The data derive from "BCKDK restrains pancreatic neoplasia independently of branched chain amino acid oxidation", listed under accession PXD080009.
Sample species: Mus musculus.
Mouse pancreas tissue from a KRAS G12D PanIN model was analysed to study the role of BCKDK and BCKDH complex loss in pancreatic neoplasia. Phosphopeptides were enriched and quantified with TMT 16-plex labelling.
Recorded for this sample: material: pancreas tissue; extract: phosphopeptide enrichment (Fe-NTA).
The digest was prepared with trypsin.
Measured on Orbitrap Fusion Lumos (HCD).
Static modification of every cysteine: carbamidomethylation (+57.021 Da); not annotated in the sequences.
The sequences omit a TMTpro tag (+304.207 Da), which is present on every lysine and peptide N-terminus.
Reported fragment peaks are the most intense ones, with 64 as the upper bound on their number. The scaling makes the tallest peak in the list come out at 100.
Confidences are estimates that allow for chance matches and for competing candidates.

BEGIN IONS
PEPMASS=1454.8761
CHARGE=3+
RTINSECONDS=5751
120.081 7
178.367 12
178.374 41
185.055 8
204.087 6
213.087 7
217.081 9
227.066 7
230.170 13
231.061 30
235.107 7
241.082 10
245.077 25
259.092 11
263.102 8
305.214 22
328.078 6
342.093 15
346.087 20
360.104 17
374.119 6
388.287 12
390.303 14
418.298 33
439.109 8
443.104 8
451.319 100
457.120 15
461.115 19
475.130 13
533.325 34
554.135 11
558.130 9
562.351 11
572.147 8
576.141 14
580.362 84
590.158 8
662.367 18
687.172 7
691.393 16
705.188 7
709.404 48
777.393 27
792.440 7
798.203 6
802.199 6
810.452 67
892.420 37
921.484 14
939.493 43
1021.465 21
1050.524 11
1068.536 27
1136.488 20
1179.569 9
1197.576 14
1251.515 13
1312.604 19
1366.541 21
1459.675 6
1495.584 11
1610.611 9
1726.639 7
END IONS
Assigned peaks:
451.32 → y1 +K
580.36 → y2 +E
709.40 → y3 +E
810.45 → y4 +T
939.49 → y5 +E
1068.54 → y6 +E
1197.58 → y7 +E
1312.60 → y8 +D
1459.68 → y9 +F
418.30 → b1 +L
533.33 → b2 +D
662.37 → b3 +E
777.39 → b4 +D
892.42 → b5 +D
1021.47 → b6 +E
1136.49 → b7 +D
1251.52 → b8 +D
1366.54 → b9 +D
1495.58 → b10 +E
1610.61 → b11 +D
562.35 → y2-H2O
691.39 → y3-H2O
792.44 → y4-H2O
921.48 → y5-H2O
1050.52 → y6-H2O
1179.57 → y7-H2O
390.30 → a1
217.08 → int. DE-CO
227.07 → int. DE-H2O
231.06 → int. DD
235.11 → int. DF-CO
241.08 → int. EE-H2O
245.08 → int. DE
259.09 → int. EE
263.10 → int. DF
342.09 → int. DED-H2O
346.09 → int. DDD
360.10 → int. DED
374.12 → int. DEE
461.12 → int. DDDD
475.13 → int. DEDD
120.08 → imm. F
305.21 → intact tag
First choice: LDEDDEDDDEDDEDDEDDDDDDFDEEETEEK (almost certain)
Modifications: only the fixed ones
Elemental formula: C159[13C]14H246N34[15N]4O93
Bonds covered: 20 of 30
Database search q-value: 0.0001
Measured neutral mass: 4361.606 Da